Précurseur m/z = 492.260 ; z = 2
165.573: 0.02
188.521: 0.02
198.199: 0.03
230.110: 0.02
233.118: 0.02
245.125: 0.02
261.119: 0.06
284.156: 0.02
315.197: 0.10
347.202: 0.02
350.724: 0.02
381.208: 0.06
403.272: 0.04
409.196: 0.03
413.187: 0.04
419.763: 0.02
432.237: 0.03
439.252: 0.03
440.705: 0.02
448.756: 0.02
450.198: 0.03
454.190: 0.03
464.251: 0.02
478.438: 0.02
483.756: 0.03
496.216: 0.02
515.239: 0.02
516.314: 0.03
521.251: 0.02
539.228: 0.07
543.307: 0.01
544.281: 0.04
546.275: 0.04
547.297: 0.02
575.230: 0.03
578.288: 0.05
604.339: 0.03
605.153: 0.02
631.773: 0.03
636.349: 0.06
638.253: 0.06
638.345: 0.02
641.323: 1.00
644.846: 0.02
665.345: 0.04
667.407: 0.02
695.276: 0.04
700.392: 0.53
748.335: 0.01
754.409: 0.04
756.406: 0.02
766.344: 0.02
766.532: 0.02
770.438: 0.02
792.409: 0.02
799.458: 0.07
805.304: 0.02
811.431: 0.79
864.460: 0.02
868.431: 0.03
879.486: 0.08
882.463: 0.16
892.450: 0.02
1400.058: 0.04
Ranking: {"TAGLPYFSK": "99%"}
Modified residues: none; Share of listed intensity explained: 51%; Bond coverage: 6 of 8; Source protein: Uncharacterized protein (PDIGIT_LOCUS3955, A0A9W4U6Z8); Location: 324-332; Organism: Periconia digitata; Precursor neutral mass: 982.505 Da
Fragment matches: 230.11 is b(3), 261.12 is int PY, 381.21 is y(3), 483.76 is precursor-NH3^2, 544.28 is y(4), 641.32 is y(5), 754.41 is y(6), 811.43 is y(7), 864.46 is y(8)-H2O, 882.46 is y(8)

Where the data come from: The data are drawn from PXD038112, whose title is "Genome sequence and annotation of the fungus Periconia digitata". The sample was obtained from Periconia digitata. Recorded for this sample: strain: Y3 (CNCM I-4278); material: mycelium. Proteins were proteolysed with trypsin. Spectra were acquired on timsTOF Pro.